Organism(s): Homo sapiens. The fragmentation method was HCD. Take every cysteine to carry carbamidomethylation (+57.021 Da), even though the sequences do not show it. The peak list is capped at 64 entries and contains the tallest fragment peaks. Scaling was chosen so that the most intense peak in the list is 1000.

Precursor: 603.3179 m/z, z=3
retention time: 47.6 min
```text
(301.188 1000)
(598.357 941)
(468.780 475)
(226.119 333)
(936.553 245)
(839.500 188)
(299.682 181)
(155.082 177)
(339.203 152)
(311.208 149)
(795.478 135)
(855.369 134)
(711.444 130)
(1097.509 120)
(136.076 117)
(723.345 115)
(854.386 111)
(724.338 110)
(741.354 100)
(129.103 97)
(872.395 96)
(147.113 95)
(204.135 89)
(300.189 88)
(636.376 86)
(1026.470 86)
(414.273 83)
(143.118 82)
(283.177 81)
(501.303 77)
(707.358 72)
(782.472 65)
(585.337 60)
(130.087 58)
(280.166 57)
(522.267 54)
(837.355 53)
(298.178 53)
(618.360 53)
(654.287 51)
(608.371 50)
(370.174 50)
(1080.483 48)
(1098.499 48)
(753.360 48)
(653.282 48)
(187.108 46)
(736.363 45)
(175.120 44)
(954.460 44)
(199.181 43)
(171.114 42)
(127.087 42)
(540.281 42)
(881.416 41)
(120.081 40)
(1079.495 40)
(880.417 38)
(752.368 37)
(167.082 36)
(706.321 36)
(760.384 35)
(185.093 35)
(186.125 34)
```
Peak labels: a2 at 127.09, y1-H2O at 129.10, y1-NH3 at 130.09, int. GL-CO at 143.12, y1 at 147.11, b2 at 155.08, int. PS-H2O at 167.08, int. GL at 171.11, int. PS at 185.09, y2-H2O at 186.13, y2-NH3 at 187.11, y2 at 204.14, int. PGA at 226.12, int. LPS-H2O at 280.17, y3-H2O at 283.18, int. LPS at 298.18, y6++ at 299.68, y3 at 301.19, int. PGAL at 339.20, b4 at 370.17, y4 at 414.27, y10++ at 468.78, y5 at 501.30, b6-H2O at 522.27, b6 at 540.28, y6 at 598.36, y7 at 711.44, b9-H2O at 723.35, b9 at 741.35, y8 at 782.47, y9 at 839.50, b10-H2O at 854.39, b10-NH3 at 855.37, b10 at 872.40, y10 at 936.55, b12 at 1026.47, b13-H2O at 1079.50, b13-NH3 at 1080.48, b13 at 1097.51
Top candidate: GPNTGLSGGMPGALPSLPGK [99%]
Chemical formula: C78H130N22O25S
Calculated mass: 1806.9298 Da
Species: Homo sapiens
Residues whose order the peaks leave open: G1-P2, N3-T4, G5-L6, S7-G9